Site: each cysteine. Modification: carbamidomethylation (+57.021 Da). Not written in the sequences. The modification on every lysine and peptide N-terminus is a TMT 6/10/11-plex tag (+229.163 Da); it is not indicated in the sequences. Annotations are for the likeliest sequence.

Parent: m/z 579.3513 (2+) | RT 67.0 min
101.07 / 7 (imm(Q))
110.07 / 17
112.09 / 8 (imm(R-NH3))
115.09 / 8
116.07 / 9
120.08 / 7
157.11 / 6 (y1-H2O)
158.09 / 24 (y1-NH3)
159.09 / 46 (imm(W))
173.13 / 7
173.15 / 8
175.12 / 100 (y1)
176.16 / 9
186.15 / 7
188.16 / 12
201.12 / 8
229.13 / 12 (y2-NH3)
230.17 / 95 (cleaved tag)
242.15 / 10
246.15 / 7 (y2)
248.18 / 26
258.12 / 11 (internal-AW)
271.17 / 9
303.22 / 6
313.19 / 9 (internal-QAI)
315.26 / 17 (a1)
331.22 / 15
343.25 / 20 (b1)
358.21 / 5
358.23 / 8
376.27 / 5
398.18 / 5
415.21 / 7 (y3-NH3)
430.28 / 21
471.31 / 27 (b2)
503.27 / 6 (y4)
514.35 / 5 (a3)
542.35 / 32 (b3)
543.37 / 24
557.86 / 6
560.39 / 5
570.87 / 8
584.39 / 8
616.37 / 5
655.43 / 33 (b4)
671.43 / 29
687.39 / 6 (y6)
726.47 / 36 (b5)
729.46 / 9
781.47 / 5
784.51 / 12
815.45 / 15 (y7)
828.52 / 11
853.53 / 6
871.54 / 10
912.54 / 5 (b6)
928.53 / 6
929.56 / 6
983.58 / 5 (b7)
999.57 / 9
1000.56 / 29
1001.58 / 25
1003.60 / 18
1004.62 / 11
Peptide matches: {"IQAIAWAR": "very high"}
PTMs: only the fixed ones; Calculated monoisotopic mass: 1156.6920 Da; Cleavages seen: 7 of 7; Protein match: CTP synthase 1 (Ctps1, P70698); Location: 382-389; Species: Mus musculus; Measured neutral mass: 1156.688 Da; Order not shown by the fragments: none

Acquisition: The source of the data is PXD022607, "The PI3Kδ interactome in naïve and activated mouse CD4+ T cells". The sample originates from Mus musculus. Conditions of this sample: material: CD4+ T cell blasts; extract: streptavidin affinity purification; mixed: p110δ-AviTag vs control pull-down, unstimulated vs TCR-stimulated. Peptides were generated by digestion with trypsin. Acquired on Q Exactive Plus with HCD.